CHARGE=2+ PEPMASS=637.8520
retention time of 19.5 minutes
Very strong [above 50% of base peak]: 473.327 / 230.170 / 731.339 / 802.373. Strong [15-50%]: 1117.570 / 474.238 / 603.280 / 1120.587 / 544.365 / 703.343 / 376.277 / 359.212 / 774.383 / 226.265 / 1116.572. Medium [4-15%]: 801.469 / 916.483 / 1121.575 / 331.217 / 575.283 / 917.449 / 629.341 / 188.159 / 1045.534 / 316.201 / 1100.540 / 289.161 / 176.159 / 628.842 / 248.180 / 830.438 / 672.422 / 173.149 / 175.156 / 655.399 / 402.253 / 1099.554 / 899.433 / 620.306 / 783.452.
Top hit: [TMT6plex]-EDEQAPK[TMT6plex]
Chance of being right: 0.99
Runners-up: n/a
Modified residues: a TMT 6/10/11-plex tag on the N-terminus and a TMT 6/10/11-plex tag on K7; Chemical formula: C49[13C]8H93N11[15N]2O19; Mass error: -2.0 ppm; Matched intensity: 71%; Backbone bonds with an ion: 6 of 6; Taxon: Homo sapiens; Observed mass: 1273.689 Da; Order not fixed by the main ion series: none
Explained peaks: 230.170 (whole tag), 331.217 (a1), 359.212 (b1), 376.277 (y1), 473.327 (y2), 474.238 (b2), 544.365 (y3), 575.283 (a3), 603.280 (b3), 628.842 (prec-H2O(2+)), 629.341 (prec-NH3(2+)), 655.399 (y4-NH3), 672.422 (y4), 703.343 (a4), 731.339 (b4), 774.383 (a5), 783.452 (y5-H2O), 801.469 (y5), 802.373 (b5), 899.433 (b6), 916.483 (y6)

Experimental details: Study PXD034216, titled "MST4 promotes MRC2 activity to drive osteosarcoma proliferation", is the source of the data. The sample was obtained from Homo sapiens. The sample was digested using trypsin. These are HCD spectra acquired on Orbitrap Fusion.